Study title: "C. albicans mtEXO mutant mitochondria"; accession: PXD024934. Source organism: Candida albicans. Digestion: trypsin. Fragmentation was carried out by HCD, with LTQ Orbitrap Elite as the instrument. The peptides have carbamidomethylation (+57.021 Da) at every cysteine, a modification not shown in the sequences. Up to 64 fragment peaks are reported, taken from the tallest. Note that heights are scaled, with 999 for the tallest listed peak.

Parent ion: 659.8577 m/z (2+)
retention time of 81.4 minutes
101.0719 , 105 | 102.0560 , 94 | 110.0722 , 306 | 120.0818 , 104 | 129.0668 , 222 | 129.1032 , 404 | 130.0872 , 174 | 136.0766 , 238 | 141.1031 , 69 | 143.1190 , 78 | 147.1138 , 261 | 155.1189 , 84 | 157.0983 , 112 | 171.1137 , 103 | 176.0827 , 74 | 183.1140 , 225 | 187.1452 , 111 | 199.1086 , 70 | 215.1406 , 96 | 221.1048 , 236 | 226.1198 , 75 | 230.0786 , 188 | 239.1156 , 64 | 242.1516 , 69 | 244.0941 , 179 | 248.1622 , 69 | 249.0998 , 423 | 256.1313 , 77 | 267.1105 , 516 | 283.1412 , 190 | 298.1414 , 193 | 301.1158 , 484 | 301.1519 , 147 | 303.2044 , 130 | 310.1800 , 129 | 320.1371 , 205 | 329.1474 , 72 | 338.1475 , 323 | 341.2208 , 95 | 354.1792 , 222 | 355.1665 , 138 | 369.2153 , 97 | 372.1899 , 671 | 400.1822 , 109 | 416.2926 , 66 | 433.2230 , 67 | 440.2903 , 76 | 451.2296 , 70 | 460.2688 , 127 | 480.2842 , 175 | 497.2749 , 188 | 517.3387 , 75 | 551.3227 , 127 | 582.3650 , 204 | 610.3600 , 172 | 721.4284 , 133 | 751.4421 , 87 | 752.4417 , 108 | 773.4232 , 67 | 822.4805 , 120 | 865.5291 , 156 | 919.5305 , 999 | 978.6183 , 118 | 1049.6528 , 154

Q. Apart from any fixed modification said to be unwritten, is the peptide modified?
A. No modification to report.

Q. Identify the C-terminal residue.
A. The residue is lysine (K).

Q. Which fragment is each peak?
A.
a2	101.0719
b2	129.0668
y1-18	129.1032
y1-17	130.0872
imm. Y	136.0766
y1	147.1138
internal GDG	230.0786
internal GLA	242.1516
b3	244.0941
internal PTG	256.1313
b4	301.1158
y2	310.1800
internal GDGV	329.1474
internal PTGL	369.2153
a5	372.1899
b5	400.1822
y9(2+)	460.2688
y4	480.2842
internal PTGLAG	497.2749
y5	551.3227
y7	721.4284
y8	822.4805
y9	919.5305

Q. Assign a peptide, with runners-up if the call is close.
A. AGDGVPTGLAGIYK
ID confidence: 0.99
Next best: -

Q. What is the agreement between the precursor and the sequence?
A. The m/z should be 659.8537 in theory, so the error is +6.0 ppm.